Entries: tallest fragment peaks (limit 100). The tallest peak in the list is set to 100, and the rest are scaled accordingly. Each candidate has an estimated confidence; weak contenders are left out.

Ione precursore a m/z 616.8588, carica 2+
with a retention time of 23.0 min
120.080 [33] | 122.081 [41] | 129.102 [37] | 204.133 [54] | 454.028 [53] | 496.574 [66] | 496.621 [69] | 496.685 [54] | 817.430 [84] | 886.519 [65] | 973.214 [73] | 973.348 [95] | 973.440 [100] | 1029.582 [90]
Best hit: LRNFANTVIGK, tentative
Ion assignments: 120.08 [immonium F] | 129.10 [y1-H2O] | 204.13 [y2] | 817.43 [b7] | 1029.58 [b9]

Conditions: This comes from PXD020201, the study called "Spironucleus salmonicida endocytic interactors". The origin of the sample is Spironucleus salmonicida. Cleavage enzyme: trypsin. Instrument: Orbitrap Fusion Lumos.